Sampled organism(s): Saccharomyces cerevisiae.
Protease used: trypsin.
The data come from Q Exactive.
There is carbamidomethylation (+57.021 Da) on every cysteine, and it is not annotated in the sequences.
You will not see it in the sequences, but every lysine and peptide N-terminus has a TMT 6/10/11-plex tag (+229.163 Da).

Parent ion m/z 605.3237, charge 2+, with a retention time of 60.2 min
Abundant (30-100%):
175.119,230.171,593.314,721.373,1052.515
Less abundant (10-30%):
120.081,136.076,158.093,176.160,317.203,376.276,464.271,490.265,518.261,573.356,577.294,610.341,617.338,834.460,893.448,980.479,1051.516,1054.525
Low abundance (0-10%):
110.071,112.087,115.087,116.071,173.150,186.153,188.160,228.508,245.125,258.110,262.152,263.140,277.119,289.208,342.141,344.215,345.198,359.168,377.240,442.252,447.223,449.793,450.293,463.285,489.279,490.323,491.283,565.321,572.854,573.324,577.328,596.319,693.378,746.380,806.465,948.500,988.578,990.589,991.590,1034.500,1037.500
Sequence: SFEQLNSR (0.99)
PTMs: only the fixed ones; Molecular formula: C49[13C]4H85N14[15N]O17; Monoisotopic mass: 1208.6352 Da; Error: -2.0 ppm; Explained intensity: 55%; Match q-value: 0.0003; Protein's organism: Saccharomyces cerevisiae; Order not fixed by the main ion series: none
Annotated peaks: 230.171 [intact tag], 721.373 [b4], 175.119 [y1], 593.314 [b3], 158.093 [y1-NH3], 464.271 [b2], 317.203 [b1], 617.338 [y5], 518.261 [int FEQL], 834.460 [b5], 120.081 [imm(F)], 893.448 [y7], 447.223 [y7^2+], 245.125 [y2-NH3], 693.378 [a4], 112.087 [imm(R-NH3)], 262.152 [y2], 565.321 [a3], 596.319 [prec-H2O^2+], 359.168 [y3-NH3], 948.500 [b6], 806.465 [a5], 746.380 [y6], 289.208 [a1], 489.279 [y4]